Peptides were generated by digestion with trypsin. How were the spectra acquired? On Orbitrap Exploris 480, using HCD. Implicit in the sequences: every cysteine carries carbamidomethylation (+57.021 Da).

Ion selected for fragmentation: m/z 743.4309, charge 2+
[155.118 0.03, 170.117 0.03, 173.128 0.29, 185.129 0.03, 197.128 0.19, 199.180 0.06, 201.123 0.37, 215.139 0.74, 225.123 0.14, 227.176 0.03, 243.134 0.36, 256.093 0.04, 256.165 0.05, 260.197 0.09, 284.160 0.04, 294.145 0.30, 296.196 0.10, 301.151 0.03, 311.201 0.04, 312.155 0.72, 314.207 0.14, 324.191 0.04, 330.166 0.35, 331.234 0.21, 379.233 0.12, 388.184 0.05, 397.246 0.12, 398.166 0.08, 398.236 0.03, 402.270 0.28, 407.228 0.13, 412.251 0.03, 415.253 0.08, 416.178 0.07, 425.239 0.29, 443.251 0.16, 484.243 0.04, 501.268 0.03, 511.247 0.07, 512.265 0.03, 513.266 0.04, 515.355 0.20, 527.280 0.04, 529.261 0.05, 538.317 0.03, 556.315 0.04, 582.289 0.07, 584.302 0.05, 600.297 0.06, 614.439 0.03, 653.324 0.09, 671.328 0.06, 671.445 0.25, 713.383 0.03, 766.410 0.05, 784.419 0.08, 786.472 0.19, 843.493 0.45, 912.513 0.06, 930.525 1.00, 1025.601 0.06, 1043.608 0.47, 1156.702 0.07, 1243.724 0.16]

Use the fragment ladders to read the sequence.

The neutral mass calculated from the precursor m/z 743.4309 and charge 2+ is 1484.847 Da.

From a start of water plus a proton (19.018), the y ions read from the C-terminal end:
y2 260.197: +241.179 = a gap that may be K + L/I (this step gives no order)
y3 331.234: +71.037 = A
y4 402.270: +71.036 = A
y5 515.355: +113.085 = L/I
y 671.445: +156.090 = a gap that may be R, or G + V (this step gives no order)
y 786.472: +115.027 = possibly D
y 843.493: +57.021 = G
y 930.525: +87.032 = S
y 1043.608: +113.083 = L/I
y 1156.702: +113.094 = L/I
y 1243.724: +87.022 = S
Mass difference, last y ion to MH+: 242.13 = a gap that may be E + L/I, or K + N (this step gives no order)

b ions in order from the N-terminus, measured from a proton (1.007):
b2 243.134: +242.127 = a gap that may be E + L/I, or K + N (this step gives no order)
b3 330.166: +87.032 = S
b4 443.251: +113.085 = L/I

Result: [242.127 Da]SLLSG[115.027 Da][156.090 Da]LAA[241.179 Da], incomplete where a mass is shown. I and L are not distinguished.

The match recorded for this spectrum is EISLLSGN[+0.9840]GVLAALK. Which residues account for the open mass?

242.127 Da is EI, whose residues add up to 242.127.
115.027 Da is N[+0.9840], whose residues add up to 115.027.
156.090 Da is GV, whose residues add up to 156.090.
241.179 Da is LK, whose residues add up to 241.179.
Peptide mass: 1484.845 Da (calculated).

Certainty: 0.99
Assignments:
- int. IS-CO, 173.128
- int. LA, 185.129
- int. LL-CO, 199.180
- int. IS, 201.123
- a2, 215.139
- b2-H2O, 225.123
- int. LL, 227.176
- b2, 243.134
- int. LAA, 256.165
- y2, 260.197
- b3-H2O, 312.155
- y3-NH3, 314.207
- b3, 330.166
- y3, 331.234
- y4, 402.270
- a4, 415.253
- b4-H2O, 425.239
- b4, 443.251
- y5, 515.355
- y7, 671.445
- y8, 786.472
- y9, 843.493
- y10-H2O, 912.513
- y10, 930.525
- y11-H2O, 1025.601
- y11, 1043.608
- y12, 1156.702
- y13, 1243.724